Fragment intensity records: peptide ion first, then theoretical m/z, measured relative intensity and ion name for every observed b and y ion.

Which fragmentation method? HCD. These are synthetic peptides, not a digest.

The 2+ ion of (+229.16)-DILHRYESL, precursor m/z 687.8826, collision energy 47
110.0706	100	Imm-H
132.1019	4	y(1)+
219.1339	4	y(2)+
345.1971	82	b(1)+
354.7157	5	b(4)++
432.7663	3	b(5)++
458.2812	56	b(2)+
571.3653	51	b(3)+
667.3409	4	y(5)+
708.4242	10	b(4)+
804.3999	4	y(6)+
917.4839	6	y(7)+
1030.5680	4	y(8)+

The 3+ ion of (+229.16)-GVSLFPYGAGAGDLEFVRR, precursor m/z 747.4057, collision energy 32
175.1190	30	y(1)+
287.1917	3	b(1)+
289.1821	19	y(4)++
331.2201	3	y(2)+
353.7034	3	y(5)++
386.2601	7	b(2)+
410.2454	100	y(6)++
430.2885	1	y(3)+
467.7589	4	y(7)++
473.2921	7	b(3)+
496.2696	3	y(8)++
531.7881	4	y(9)++
560.2989	7	y(10)++
577.3569	4	y(4)+
586.3762	35	b(4)+
595.8174	6	y(11)++
624.3282	10	y(12)++
706.3995	7	y(5)+
733.4446	81	b(5)+
754.3862	29	y(14)++
819.4835	5	y(6)+
827.9205	8	y(15)++
884.4625	3	y(16)++
927.9785	13	y(17)++
977.5127	5	y(18)++
991.5320	4	y(8)+
993.5607	7	b(7)+
1033.5491	25	b(18)++
1050.5822	5	b(8)+
1062.5691	2	y(9)+
1119.5906	4	y(10)+
1121.6193	5	b(9)+
1178.6407	1	b(10)+
1190.6277	2	y(11)+
1247.6492	5	y(12)+
1410.7124	2	y(13)+
1421.7262	18	b(13)+
1507.7653	2	y(14)+
1663.8529	3	b(15)+

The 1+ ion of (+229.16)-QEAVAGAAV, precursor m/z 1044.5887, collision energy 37
358.2288	36	b(1)+
487.2714	79	b(2)+
558.3085	100	b(3)+
657.3769	49	b(4)+
728.4140	21	b(5)+
785.4355	24	b(6)+
856.4726	11	b(7)+
927.5097	3	b(8)+

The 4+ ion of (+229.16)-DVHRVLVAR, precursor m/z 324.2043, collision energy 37
175.1190	55	y(1)+
246.1561	48	y(2)+
246.4800	8	b(4)+++
284.1838	4	y(7)+++
291.1659	6	b(3)++
345.1971	100	b(1)+
357.2427	11	y(6)++
369.2164	30	b(4)++
418.7506	5	b(5)++
425.7721	17	y(7)++
444.2656	33	b(2)+
458.3085	13	y(4)+
475.3063	3	y(8)++
557.3770	16	y(5)+
581.3245	9	b(3)+

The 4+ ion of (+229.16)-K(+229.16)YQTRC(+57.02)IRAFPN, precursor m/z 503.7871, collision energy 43
133.0608	21	y(1)+
230.1135	100	y(2)+
294.2177	25	b(1)++
375.7494	23	b(2)++
377.1819	6	y(3)+
379.2378	15	b(5)+++
432.5813	17	b(6)+++
439.7787	62	b(3)++
470.2760	29	b(7)+++
490.3025	21	b(4)++
522.3098	13	b(8)+++
545.9888	8	b(9)+++
568.3530	6	b(5)++
604.3202	10	y(5)+
627.3625	8	b(11)+++
704.9104	15	b(7)++
717.4042	21	y(6)+

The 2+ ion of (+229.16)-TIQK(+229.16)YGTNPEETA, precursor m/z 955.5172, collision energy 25
331.2179	8	b(1)+
444.3019	11	b(2)+
546.2406	35	y(5)+
572.3605	7	b(3)+
575.3552	4	b(6)++
625.8791	9	b(7)++
660.2835	6	y(6)+
682.9006	62	b(8)++
731.4269	5	b(9)++
795.9482	43	b(10)++
818.3527	3	y(8)+
860.4695	100	b(11)++
910.9933	61	b(12)++
929.6184	13	b(4)+
981.4160	6	y(9)+
1092.6818	9	b(5)+
1250.7509	4	b(7)+
1338.6738	4	y(10)+
1364.7938	13	b(8)+

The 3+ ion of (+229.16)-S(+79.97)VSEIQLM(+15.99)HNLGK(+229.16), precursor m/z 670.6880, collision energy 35
376.2757	26	y(1)+
397.1686	14	b(1)+
399.2452	46	y(5)++
433.2972	100	y(2)+
472.7629	10	y(6)++
496.2370	3	b(2)+
529.3049	6	y(7)++
546.3813	78	y(3)+
583.2690	2	b(3)+
593.3342	5	y(8)++
649.8762	3	y(9)++
660.4242	99	y(4)+
675.8199	2	b(9)++
712.3116	34	b(4)+
732.8414	6	b(10)++
757.9136	3	y(11)++
797.4831	33	y(5)+
825.3957	24	b(5)+
944.5185	5	y(6)+
953.4542	22	b(6)+
1066.5383	7	b(7)+
1185.6611	2	y(8)+
1213.5737	3	b(8)+

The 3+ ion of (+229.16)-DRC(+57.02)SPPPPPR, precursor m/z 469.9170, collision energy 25
175.1190	27	y(1)+
233.6423	3	y(4)++
251.1528	18	b(2)++
272.1717	2	y(2)+
282.1686	10	y(5)++
330.6950	38	y(6)++
331.1681	20	b(3)++
345.1971	11	b(1)+
369.2245	11	y(3)+
374.6841	100	b(4)++
423.2105	20	b(5)++
466.2773	42	y(4)+
471.7369	39	b(6)++
501.2982	5	b(2)+
520.2632	26	b(7)++
532.2769	22	y(9)++
563.3300	51	y(5)+
568.7896	21	b(8)++
617.3160	13	b(9)++
660.3828	67	y(6)+
747.4148	18	y(7)+
907.4454	9	y(8)+

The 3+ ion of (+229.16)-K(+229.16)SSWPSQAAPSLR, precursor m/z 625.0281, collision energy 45
175.1190	100	y(1)+
288.2030	7	y(2)+
294.2177	7	b(1)++
337.7337	17	b(2)++
381.2497	32	b(3)++
472.2878	24	y(4)+
474.2894	24	b(4)++
543.3250	17	y(5)+
566.3318	12	b(6)++
587.4281	11	b(1)+
614.3621	19	y(6)+
630.3611	22	b(7)++
665.8796	10	b(8)++
674.4601	8	b(2)+
742.4206	13	y(7)+
761.4922	15	b(3)+
829.4526	27	y(8)+
926.5054	45	y(9)+
947.5715	11	b(4)+
1112.5847	6	y(10)+
1286.6488	4	y(12)+

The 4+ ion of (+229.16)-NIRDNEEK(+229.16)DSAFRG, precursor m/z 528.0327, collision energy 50
232.1404	11	y(2)+
307.2028	8	b(3)++
344.2131	100	b(1)+
364.7163	21	b(4)++
379.2088	12	y(3)+
380.2067	2	y(8)+++
421.7377	8	b(5)++
450.2459	15	y(4)+
457.2972	39	b(2)+
486.2590	9	b(6)++
486.6086	4	b(8)+++
505.2850	6	y(7)++
524.9509	26	b(9)+++
537.2780	90	y(5)+
550.7803	11	b(7)++
553.9616	7	b(10)+++
569.8063	5	y(8)++
577.6406	2	b(11)+++
652.3049	23	y(6)+
728.4252	4	b(4)+
1100.5533	5	b(7)+